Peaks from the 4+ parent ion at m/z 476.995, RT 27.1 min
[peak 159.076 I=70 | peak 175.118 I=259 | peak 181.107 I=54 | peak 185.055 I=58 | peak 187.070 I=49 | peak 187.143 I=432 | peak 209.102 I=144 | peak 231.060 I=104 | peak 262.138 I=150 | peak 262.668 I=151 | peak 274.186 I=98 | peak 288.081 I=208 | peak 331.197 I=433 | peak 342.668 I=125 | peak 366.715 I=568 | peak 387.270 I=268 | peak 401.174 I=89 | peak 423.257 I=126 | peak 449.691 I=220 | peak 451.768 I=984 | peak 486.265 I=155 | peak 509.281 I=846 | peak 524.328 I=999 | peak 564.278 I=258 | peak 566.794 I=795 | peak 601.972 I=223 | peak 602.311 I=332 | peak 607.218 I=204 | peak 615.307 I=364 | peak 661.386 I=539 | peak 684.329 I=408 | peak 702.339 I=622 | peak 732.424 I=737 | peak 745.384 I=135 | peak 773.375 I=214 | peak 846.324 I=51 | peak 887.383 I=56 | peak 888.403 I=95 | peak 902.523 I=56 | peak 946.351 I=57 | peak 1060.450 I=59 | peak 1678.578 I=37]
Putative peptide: TLRDESADDGIAHHLVR
Probability: 99%
Mods: none
Share of listed intensity explained: 93%
Bond coverage: 15 of 16
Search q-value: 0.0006
Organism: Mycolicibacterium smegmatis
Ion assignments: int. SA = 159.076; y1 = 175.118; int. AH-CO = 181.107; int. AD = 187.070; a2 = 187.143; int. AH = 209.102; int. DD = 231.060; y4 2+ = 262.668; y2 = 274.186; int. DDG = 288.081; y5 2+ = 331.197; b6-H2O 2+ = 342.668; y6 2+ = 366.715; y3 = 387.270; int. RDE = 401.174; y7 2+ = 423.257; y8 2+ = 451.768; b4 = 486.265; y9 2+ = 509.281; y4 = 524.328; y15 3+ = 564.278; y10 2+ = 566.794; y16 3+ = 601.972; y11 2+ = 602.311; b5 = 615.307; y5 = 661.386; b6-H2O = 684.329; b6 = 702.339; y6 = 732.424; a7 = 745.384; b7 = 773.375; b8 = 888.403; y8 = 902.523; b10 = 1060.450

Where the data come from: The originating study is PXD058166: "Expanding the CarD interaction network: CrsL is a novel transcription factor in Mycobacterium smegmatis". The sample was taken from Mycolicibacterium smegmatis. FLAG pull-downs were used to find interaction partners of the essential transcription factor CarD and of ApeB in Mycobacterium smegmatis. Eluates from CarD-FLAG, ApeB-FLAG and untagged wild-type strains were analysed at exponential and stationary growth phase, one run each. Sample details: material: cells; genotype: ApeB-FLAG; treatment: anhydrotetracycline induction; dose: 10 ng/mL anhydrotetracycline; time: exponential phase (6 h); medium: Middlebrook 7H9 with 0.2% glycerol and 0.05% Tween 80; extract: anti-FLAG immunoprecipitation eluate. Digest: trypsin. Acquisition details: instrument Orbitrap Fusion Lumos, fragmentation HCD.